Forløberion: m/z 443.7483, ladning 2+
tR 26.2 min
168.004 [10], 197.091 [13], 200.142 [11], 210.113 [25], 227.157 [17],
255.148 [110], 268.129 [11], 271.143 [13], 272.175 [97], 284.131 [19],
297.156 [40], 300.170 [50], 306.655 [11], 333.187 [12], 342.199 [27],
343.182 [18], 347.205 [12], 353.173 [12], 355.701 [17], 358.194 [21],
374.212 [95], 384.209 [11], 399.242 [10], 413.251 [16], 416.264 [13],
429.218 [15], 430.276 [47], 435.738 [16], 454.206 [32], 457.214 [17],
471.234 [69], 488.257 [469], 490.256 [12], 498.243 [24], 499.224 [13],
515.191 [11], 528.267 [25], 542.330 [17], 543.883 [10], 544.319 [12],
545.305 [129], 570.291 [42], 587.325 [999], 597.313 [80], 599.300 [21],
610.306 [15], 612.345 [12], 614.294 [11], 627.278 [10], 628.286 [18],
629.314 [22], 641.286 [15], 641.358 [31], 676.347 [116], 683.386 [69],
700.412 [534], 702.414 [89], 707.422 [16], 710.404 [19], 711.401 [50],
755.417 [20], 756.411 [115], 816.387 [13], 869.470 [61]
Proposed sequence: WLVNGAAR (very high, 98%)
PTMs: none
Backbone bonds with an ion: 4 of 7
Stretches of unproven order: G5-R8
Labelled peaks: 374.212 (y4); 488.257 (y5); 587.325 (y6); 700.412 (y7); 300.170 (b2); 399.242 (b3); 471.234 (y5-17); 570.291 (y6-17); 683.386 (y7-17); 342.199 (y7-17^2); 272.175 (a2)

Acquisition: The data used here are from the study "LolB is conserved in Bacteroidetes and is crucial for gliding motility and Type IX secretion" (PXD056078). The sample was taken from Flavobacterium johnsoniae. Membranes pelleted by ultracentrifugation, inner membrane solubilized with N-lauroylsarcosine; FASP trypsin digestion; nanoElute2 60 min gradient, C18 25 cm column; timsTOF Pro PASEF; PEAKS label-free quantification. Proteins were cut into peptides with trypsin. Source instrument: timsTOF Pro.